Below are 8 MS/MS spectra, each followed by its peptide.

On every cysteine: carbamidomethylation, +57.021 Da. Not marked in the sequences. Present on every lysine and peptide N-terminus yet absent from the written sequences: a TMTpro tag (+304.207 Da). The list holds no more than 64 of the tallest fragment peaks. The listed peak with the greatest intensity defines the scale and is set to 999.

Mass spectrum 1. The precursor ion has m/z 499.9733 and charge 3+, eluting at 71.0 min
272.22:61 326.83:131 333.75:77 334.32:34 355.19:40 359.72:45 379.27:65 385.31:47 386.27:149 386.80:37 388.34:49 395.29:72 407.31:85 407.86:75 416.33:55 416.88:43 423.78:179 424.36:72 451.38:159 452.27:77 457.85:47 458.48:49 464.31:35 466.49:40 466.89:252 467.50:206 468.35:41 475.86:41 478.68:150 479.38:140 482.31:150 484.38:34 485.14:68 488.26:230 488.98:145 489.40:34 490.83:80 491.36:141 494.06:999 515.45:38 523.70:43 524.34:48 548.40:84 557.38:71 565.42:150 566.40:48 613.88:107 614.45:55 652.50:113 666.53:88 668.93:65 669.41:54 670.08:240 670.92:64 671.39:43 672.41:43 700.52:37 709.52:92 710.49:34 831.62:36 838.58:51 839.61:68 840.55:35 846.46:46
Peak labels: 272.22 -> y2, 326.83 -> y6++, 385.31 -> y3, 386.27 -> b6-H2O++, 423.78 -> b7++, 494.06 -> precursor-H2O+++, 548.40 -> b10-H2O++, 613.88 -> b11++, 652.50 -> y6, 709.52 -> y7, 710.49 -> y7 M+1, 846.46 -> b7
Proposed peptide: AGLATAGPGLLPR - highly likely
Formula: C61[13C]7H117N17[15N]2O18
Theoretical neutral mass: 1496.9000 Da
From protein: Trinucleotide repeat-containing gene 18 protein (TNRC18, O15417)
Protein positions: 961-973
Precursor neutral mass: 1496.898 Da

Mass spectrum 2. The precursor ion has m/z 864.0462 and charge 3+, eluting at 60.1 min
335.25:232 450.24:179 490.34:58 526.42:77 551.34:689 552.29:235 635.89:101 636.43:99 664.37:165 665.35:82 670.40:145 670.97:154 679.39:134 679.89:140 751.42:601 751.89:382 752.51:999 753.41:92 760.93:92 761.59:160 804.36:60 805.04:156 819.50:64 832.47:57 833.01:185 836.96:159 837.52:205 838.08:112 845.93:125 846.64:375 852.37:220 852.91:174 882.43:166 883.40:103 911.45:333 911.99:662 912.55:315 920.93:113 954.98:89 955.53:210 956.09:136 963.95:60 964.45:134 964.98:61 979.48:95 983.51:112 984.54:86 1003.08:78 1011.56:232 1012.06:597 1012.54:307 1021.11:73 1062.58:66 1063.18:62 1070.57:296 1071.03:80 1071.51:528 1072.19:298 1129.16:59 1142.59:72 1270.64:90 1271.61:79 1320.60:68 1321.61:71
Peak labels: 335.25 -> y2, 450.24 -> y3, 490.34 -> b6++, 551.34 -> y4, 552.29 -> y4 M+1, 635.89 -> b8++, 664.37 -> y5, 665.35 -> y5 M+1, 670.40 -> b9-H2O++, 679.39 -> b9++, 751.42 -> y6, 751.89 -> b10-H2O++, 760.93 -> b10++, 804.36 -> b11++, 819.50 -> b5, 845.93 -> b12-H2O++, 882.43 -> y7, 883.40 -> y7 M+1, 911.45 -> b13-H2O++, 954.98 -> b14-H2O++, 963.95 -> b14++, 979.48 -> b6, 983.51 -> y8, 984.54 -> y8 M+1, 1011.56 -> b15-H2O++, 1070.57 -> y9, 1071.03 -> b16++, 1142.59 -> b7, 1270.64 -> b8, 1271.61 -> b8 M+1, 1320.60 -> y11
Proposed peptide: NGQTNCYQSYSTMSITDCR - almost certain
Formula: C98[13C]7H165N29[15N]2O39S3
Theoretical neutral mass: 2589.1219 Da
From protein: Ribonuclease pancreatic (RNASE1, P61823)
Protein positions: 93-111
Precursor neutral mass: 2589.117 Da

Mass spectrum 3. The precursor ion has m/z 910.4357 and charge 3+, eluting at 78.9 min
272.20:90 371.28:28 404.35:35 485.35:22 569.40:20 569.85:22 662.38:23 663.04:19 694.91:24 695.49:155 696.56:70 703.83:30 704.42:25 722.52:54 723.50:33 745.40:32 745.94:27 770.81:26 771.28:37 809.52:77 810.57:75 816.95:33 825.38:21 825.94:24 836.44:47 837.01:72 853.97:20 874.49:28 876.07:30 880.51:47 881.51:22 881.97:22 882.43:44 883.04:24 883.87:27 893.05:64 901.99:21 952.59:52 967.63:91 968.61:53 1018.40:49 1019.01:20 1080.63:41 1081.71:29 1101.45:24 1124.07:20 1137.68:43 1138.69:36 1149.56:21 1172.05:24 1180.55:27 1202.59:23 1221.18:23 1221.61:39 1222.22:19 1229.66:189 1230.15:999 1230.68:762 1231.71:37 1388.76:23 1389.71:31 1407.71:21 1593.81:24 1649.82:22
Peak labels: 272.20 -> y2, 371.28 -> y3, 404.35 -> b1, 485.35 -> y4, 695.49 -> y6, 696.56 -> y6 M+1, 745.40 -> b10++, 809.52 -> y7, 880.51 -> y8, 881.51 -> y8 M+1, 881.97 -> b12++, 967.63 -> y9, 968.61 -> y9 M+1, 1080.63 -> y10, 1081.71 -> y10 M+1, 1101.45 -> b6, 1202.59 -> b7, 1229.66 -> b19++, 1388.76 -> b9, 1649.82 -> b11
Proposed peptide: VFCNM[Oxidation]ETGETCISANPLNVPR - highly likely
Formula: C108[13C]7H186N30[15N]2O38S3
Theoretical neutral mass: 2728.2943 Da
From protein: Collagen alpha-1(III) chain (COL3A1, P02461)
Protein positions: 1292-1312
Precursor neutral mass: 2728.285 Da

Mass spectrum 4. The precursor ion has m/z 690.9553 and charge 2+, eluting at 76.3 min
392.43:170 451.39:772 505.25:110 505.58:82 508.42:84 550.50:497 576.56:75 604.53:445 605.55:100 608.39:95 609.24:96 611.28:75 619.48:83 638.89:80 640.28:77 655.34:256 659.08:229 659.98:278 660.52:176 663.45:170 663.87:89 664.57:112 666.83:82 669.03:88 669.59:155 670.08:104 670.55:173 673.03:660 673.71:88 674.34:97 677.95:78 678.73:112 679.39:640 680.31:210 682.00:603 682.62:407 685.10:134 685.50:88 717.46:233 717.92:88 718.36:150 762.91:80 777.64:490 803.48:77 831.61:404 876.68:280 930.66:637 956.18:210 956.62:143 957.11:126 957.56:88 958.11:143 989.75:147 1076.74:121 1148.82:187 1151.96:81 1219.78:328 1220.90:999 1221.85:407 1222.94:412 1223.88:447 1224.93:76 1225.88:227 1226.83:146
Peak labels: 392.43 -> b1, 451.39 -> y1, 550.50 -> y2, 576.56 -> a3, 604.53 -> b3, 605.55 -> b3 M+1, 663.45 -> y3, 682.00 -> precursor-H2O++, 777.64 -> y4, 803.48 -> a5, 831.61 -> b5, 876.68 -> y5, 930.66 -> b6, 989.75 -> y6
Proposed peptide: SLVNIVK - almost certain
Formula: C51[13C]14H115N11[15N]4O16
Theoretical neutral mass: 1379.8997 Da
From protein: FAST kinase domain-containing protein 5, mitochondrial (FASTKD5, Q7L8L6)
Protein positions: 355-361
Precursor neutral mass: 1379.896 Da

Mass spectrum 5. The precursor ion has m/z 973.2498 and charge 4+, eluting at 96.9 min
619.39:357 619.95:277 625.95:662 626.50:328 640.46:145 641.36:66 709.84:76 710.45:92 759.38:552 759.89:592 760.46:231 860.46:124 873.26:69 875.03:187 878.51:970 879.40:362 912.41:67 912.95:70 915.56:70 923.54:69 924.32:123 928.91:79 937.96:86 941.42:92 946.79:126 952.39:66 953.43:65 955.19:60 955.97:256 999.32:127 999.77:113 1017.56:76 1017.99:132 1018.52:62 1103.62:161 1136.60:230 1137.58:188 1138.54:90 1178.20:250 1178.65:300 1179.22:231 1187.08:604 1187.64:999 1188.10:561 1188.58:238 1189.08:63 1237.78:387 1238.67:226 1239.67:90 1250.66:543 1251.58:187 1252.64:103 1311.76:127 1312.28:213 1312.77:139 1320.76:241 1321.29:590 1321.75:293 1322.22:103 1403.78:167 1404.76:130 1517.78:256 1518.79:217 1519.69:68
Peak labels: 619.39 -> y11++, 625.95 -> b9++, 760.46 -> y6, 860.46 -> b6-H2O, 878.51 -> b6, 879.40 -> b6 M+1, 912.41 -> y17++, 1017.99 -> y19++, 1103.62 -> b8, 1178.20 -> y22-H2O++, 1187.08 -> y22++, 1237.78 -> y11, 1238.67 -> y11 M+1, 1250.66 -> b9, 1251.58 -> b9 M+1, 1311.76 -> y25-H2O++, 1320.76 -> y25++ or y12-H2O, 1321.75 -> y12-NH3, 1517.78 -> b12, 1518.79 -> b12 M+1
Proposed peptide: GDGESQPQFPAVPLEPLPTTEGTPGLPLQQAEER - highly likely
Formula: C165[13C]7H270N42[15N]2O58
Theoretical neutral mass: 3888.9706 Da
From protein: 182 kDa tankyrase-1-binding protein (TNKS1BP1, Q9C0C2)
Protein positions: 556-589
Precursor neutral mass: 3888.970 Da

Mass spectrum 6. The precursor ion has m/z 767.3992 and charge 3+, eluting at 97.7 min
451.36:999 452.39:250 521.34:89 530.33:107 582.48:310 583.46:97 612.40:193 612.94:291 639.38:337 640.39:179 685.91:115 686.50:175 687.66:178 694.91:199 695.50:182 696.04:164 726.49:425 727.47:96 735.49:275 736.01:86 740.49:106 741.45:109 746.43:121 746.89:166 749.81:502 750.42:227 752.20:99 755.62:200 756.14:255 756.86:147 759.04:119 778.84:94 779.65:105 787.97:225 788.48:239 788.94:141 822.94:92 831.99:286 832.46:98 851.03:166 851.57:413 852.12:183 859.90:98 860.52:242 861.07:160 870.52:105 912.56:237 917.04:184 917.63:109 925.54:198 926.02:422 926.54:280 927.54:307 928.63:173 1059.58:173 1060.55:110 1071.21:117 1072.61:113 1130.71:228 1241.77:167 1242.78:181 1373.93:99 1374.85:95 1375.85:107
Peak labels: 451.36 -> y1, 452.39 -> y1 M+1, 530.33 -> y7++, 582.48 -> y2, 583.46 -> y2 M+1, 612.40 -> b9-H2O++, 639.38 -> y3, 640.39 -> y3 M+1, 685.91 -> b10-H2O++, 687.66 -> y11++, 694.91 -> b10++, 726.49 -> y4, 727.47 -> y4 M+1, 787.97 -> b12++, 851.03 -> b14-H2O++, 859.90 -> b14++, 912.56 -> y6, 925.54 -> b15++, 927.54 -> b5, 928.63 -> b5 M+1, 1059.58 -> y7, 1060.55 -> y7 M+1, 1241.77 -> b9
Proposed peptide: LQSFFGGTVM[Oxidation]GESGMK - highly likely
Formula: C89[13C]14H164N20[15N]4O30S2
Theoretical neutral mass: 2299.1838 Da
From protein: Integrin alpha-3 (ITGA3, P26006)
Protein positions: 771-786
Precursor neutral mass: 2299.176 Da

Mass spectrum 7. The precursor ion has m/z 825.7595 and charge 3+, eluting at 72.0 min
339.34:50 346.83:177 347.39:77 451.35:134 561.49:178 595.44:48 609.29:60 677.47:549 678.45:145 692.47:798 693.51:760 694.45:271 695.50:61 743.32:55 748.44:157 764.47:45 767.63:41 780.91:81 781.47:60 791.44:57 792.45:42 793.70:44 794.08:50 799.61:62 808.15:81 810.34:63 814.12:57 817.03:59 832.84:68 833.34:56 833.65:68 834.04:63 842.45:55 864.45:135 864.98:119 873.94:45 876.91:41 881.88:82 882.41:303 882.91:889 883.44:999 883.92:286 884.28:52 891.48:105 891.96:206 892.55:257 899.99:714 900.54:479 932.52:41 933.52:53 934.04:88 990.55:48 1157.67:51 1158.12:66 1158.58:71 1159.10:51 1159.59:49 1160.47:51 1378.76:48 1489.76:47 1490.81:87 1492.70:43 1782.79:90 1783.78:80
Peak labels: 339.34 -> y3++, 451.35 -> y1, 677.47 -> y3, 678.45 -> y3 M+1, 743.32 -> b12++, 748.44 -> y4, 791.44 -> b13-H2O++, 864.45 -> b14++, 899.99 -> b15++, 990.55 -> y6
Proposed peptide: GALDTTDGYMGVNQAPEK - highly likely
Formula: C94[13C]14H173N23[15N]4O36S
Theoretical neutral mass: 2474.2608 Da
From protein: Microtubule-actin cross-linking factor 1, isoforms 1/2/3/4/5 (MACF1, Q9UPN3)
Protein positions: 3787-3804
Precursor neutral mass: 2474.257 Da

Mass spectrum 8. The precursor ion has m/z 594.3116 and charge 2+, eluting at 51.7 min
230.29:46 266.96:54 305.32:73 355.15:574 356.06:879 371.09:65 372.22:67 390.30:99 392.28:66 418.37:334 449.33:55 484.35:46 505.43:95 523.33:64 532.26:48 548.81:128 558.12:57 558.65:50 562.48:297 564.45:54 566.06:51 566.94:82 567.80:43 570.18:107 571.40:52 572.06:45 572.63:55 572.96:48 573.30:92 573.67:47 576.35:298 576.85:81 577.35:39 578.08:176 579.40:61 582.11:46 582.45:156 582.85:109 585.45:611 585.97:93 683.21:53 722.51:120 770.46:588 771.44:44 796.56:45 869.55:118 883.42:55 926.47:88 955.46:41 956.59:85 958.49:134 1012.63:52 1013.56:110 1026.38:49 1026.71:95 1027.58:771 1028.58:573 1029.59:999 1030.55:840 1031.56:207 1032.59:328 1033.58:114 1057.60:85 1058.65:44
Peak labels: 392.28 -> b1, 449.33 -> y4-NH3, 505.43 -> b2, 562.48 -> b3, 585.45 -> precursor-H2O++, 722.51 -> b4, 796.56 -> y7, 869.55 -> b5, 926.47 -> b6, 1013.56 -> b7
Proposed peptide: SIGCFGSR - highly likely
Formula: C44[13C]7H83N13[15N]2O15S
Theoretical neutral mass: 1186.6089 Da
From protein: Plakophilin-2 (PKP2, Q99959)
Protein positions: 644-651
Precursor neutral mass: 1186.609 Da

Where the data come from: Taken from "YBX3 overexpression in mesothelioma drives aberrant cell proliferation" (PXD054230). The sample was sourced from Homo sapiens. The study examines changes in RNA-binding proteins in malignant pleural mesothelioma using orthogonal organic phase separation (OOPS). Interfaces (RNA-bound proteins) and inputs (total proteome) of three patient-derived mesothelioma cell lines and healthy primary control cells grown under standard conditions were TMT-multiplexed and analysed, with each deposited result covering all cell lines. Sample conditions: material: cultured cells; extract: OOPS interface (RNA-bound proteins); mixed conditions: mesothelioma patient-derived cell lines 7T, 8T, 13T and healthy primary control cells. The protease used was trypsin. Acquisition details: instrument Orbitrap Fusion Lumos, fragmentation CID. Fragment m/z values are accurate only to about 0.5.